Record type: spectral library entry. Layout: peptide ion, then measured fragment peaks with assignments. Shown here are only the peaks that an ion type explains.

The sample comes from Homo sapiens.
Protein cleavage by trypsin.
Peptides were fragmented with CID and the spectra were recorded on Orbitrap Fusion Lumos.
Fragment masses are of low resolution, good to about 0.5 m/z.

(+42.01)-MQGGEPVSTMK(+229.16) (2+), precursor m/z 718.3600
302.13 6 b2+
359.10 9 b3+
376.20 11 y1+
416.18 14 b4+
446.22 4 y6++
507.31 12 y2+
517.17 3 a5+
545.17 37 b5+
545.97 2 b5+ isotope
567.96 4 y9++
608.40 7 y3+
622.84 3 y10-H2O++
631.82 26 y10++
695.40 23 y4+
709.44 8 precursor-H2O++
741.29 8 b7+
828.35 5 b8+
891.49 100 y6+
892.50 3 y6+ isotope
911.46 7 b9-H2O+
929.36 2 b9+
1020.44 3 y7+
1042.48 9 b10-H2O+
1060.38 2 b10+
1077.58 4 y8+
1134.60 5 y9+
Reliability: high

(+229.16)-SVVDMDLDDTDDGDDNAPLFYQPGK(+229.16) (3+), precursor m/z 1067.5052
376.25 6 y1+
433.28 7 y2+
515.29 7 b3+
530.34 85 y3+
531.31 33 y3+ isotope
590.03 40 y8++
630.36 4 b4+
641.41 19 y4-NH3+
642.30 6 y4-NH3+ isotope
658.42 26 y4+
659.38 13 y4+ isotope
761.36 6 b5+
821.48 34 y5+
822.42 18 y5+ isotope
861.93 13 b14++
876.42 5 b6+
968.55 17 y6+
989.62 14 b7+
990.54 5 b7+ isotope
1012.17 100 b17++
1117.09 4 b19++
1178.57 39 y8+
1220.57 5 y20++
1249.66 4 y9+
1435.59 6 b11+
1436.58 4 b11+ isotope
1722.78 3 b14+
Reliability: high

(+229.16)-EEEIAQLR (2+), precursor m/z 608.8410
175.05 5 y1+
271.13 11 y2-NH3+
288.15 4 y2+
331.20 11 a1+
359.14 24 b1+
399.25 5 y3-NH3+
416.16 5 y3+
460.22 9 a2+
487.26 14 y4+
488.19 42 b2+
600.13 100 precursor-H2O++
617.33 65 b3+
702.41 5 a4+
711.49 5 y6-H2O+
729.45 46 y6+
730.36 70 b4+
783.38 2 b5-H2O+
801.39 51 b5+
802.22 4 b5+ isotope
840.43 3 y7-H2O+
858.48 48 y7+
859.50 3 y7+ isotope
901.50 7 a6+
911.49 4 b6-H2O+
929.47 85 b6+
930.42 5 b6+ isotope
1014.55 5 a7+
1025.59 2 b7-NH3+
1042.57 40 b7+
1043.59 3 b7+ isotope
Reliability: high

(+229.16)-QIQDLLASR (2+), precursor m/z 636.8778
245.09 2 y2-NH3+
316.15 3 y3-NH3+
330.18 5 a1+
358.20 18 b1+
446.21 3 y4+
541.29 2 y5-H2O+
559.35 99 y5+
560.34 2 y5+ isotope
599.36 7 b3+
628.02 30 precursor-H2O++
674.38 5 y6+
697.33 2 b4-NH3+
714.45 100 b4+
784.42 2 y7-H2O+
785.38 3 y7-NH3+
802.45 13 y7+
827.50 16 b5+
898.49 3 y8-NH3+
915.51 24 y8+
916.41 1 y8+ isotope
940.59 19 b6+
1011.67 14 b7+
1080.68 2 b8-H2O+
1098.64 7 b8+
Reliability: high